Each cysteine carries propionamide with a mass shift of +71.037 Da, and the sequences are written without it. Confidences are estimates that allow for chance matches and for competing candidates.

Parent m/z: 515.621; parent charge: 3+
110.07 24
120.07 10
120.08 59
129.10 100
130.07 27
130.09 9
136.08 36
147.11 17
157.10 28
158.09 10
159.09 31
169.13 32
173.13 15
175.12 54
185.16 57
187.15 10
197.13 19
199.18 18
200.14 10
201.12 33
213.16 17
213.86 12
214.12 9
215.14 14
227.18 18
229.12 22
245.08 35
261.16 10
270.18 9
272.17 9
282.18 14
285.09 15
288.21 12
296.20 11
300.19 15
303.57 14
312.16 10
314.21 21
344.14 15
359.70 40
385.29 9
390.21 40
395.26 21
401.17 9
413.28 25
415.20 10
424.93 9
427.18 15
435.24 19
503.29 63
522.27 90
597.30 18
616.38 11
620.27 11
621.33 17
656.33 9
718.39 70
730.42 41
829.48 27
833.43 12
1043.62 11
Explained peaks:
175.12  y1
435.24  y3
522.27  y4
621.33  y5
718.39  y6
359.70  y6^2+
833.43  y7
213.16  b2
300.19  b3
413.28  b4
158.09  y1-NH3
282.18  b3-H2O
395.26  b4-H2O
185.16  a2
296.20  SLL-H2O internal
312.16  DPV internal
314.21  SLL internal
415.20  LWD internal
136.08  immonium Y
159.09  immonium W
Top candidate: IVSLLWDPVSPYR
P(correct): 0.99
Alternatives: none
PTMs: none
Molecular formula: C74H113N17O19
Calculated mass: 1543.8399 Da
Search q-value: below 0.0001
Species: Bos taurus
Observed mass: 1543.841 Da
Order taken from the database: I1-V2, L5-W6, P11-Y12
Probably co-isolated: GVDEVTIVNILTNR, 3+, precursor 514.96. Ions: b2 157.10, y3 390.21, b4 401.17, y4 503.29, y5 616.38, y9 1043.62

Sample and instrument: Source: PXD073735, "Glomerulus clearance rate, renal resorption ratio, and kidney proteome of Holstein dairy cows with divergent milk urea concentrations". Species sampled: Bos taurus. The peptides result from digestion with trypsin. The peptides were measured on Q Exactive HF.